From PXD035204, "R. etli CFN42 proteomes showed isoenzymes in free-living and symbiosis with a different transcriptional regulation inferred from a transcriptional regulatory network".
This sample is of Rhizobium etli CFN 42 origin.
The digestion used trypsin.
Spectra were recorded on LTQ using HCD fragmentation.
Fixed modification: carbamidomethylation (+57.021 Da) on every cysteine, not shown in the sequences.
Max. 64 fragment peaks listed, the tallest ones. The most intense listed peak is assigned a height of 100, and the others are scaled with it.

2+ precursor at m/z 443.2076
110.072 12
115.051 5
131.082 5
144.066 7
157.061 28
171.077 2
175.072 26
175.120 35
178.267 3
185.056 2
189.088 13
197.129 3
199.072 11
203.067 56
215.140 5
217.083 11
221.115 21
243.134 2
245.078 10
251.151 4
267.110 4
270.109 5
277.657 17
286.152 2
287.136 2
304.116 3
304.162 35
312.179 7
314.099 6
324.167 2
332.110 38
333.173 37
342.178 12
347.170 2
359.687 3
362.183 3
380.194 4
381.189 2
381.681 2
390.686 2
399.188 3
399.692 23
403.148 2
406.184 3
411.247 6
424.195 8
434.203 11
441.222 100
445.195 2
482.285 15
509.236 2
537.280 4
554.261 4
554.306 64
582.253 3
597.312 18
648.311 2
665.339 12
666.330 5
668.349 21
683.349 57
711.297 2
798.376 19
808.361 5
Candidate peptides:
#1 SDELHER [confident, 99%]
PTMs: none; Calculated mass: 884.3988 Da; Bonds covered: 6 of 6; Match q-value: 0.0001; From protein: Probable phosphate transporter (Pit) regulator protein (RHE_CH00947, Q2KBM8); Residues: 158-164; Organism: Rhizobium etli; Measured neutral mass: 884.401 Da
Fragment matches: 110.07 = imm(H), 175.07 = a2, 175.12 = y1, 185.06 = b2-18, 203.07 = b2, 215.14 = EL-28 internal, 217.08 = DE-28 internal, 243.13 = EL internal, 245.08 = DE internal, 251.15 = LH internal, 267.11 = HE internal, 277.66 = y4(2+), 286.15 = y2-18, 287.14 = y2-17, 304.12 = a3, 304.16 = y2, 314.10 = b3-18, 332.11 = b3, 333.17 = y5-18(2+), 342.18 = y5(2+), 362.18 = ELH-18 internal, 380.19 = ELH internal, 390.69 = y6-18(2+), 399.69 = y6(2+), 424.20 = y3-17, 434.20 = precursor-18(2+), 441.22 = y3, 445.20 = b4, 509.24 = ELHE internal, 537.28 = y4-17, 554.26 = a5, 554.31 = y4, 582.25 = b5, 665.34 = y5-18, 683.35 = y5, 711.30 = b6, 798.38 = y6